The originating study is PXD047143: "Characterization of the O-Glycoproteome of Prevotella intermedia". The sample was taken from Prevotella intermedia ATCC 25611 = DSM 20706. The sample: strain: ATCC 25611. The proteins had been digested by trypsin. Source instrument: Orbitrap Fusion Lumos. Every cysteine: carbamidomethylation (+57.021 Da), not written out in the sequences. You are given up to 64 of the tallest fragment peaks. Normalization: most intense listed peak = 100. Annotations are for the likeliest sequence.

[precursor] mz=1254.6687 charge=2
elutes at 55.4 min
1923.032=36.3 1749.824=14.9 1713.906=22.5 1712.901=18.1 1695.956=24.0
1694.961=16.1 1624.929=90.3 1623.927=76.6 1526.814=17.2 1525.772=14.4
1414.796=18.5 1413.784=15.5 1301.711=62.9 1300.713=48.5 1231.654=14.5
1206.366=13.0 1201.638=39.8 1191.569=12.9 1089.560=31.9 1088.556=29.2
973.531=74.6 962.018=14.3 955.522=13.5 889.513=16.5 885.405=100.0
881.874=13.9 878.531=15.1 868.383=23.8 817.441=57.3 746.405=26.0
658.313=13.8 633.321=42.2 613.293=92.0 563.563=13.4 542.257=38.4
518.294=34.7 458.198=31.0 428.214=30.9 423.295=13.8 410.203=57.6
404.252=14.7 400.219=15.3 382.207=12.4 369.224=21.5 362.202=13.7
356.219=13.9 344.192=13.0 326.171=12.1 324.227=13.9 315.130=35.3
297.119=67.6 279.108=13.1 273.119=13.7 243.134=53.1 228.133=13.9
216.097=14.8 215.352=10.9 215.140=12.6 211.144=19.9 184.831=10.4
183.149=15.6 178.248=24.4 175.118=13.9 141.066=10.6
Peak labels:
b2 141.066
internal-PL-CO 183.149
internal-PL 211.144
internal-NT 216.097
internal-LN 228.133
internal-NAS 273.119
b4-H2O 297.119
b4 315.130
internal-PLI 324.227
a5 400.219
y4 404.252
b5-H2O 410.203
internal-PLIV 423.295
b5 428.214
y5 518.294
b6 542.257
b7 613.293
y6 633.321
y7 746.405
y8 817.441
b10-NH3 868.383
b10 885.405
y10-H2O 955.522
y10 973.531
y11 1088.556
y11+i 1089.560
y12 1201.638
y13 1300.713
y13+i 1301.711
y14 1413.784
y14+i 1414.796
y16 1623.927
y16+i 1624.929
y17 1694.961
y17+i 1695.956
Top candidate: (+26)-GGSSLNASNAPLIVIDGVALDNTGVK
How sure: very likely, 90%
Calculated monoisotopic mass: 2507.3231 Da; Intensity explained: 72%; Backbone bonds with an ion: 17 of 25; Neutral mass: 2507.323 Da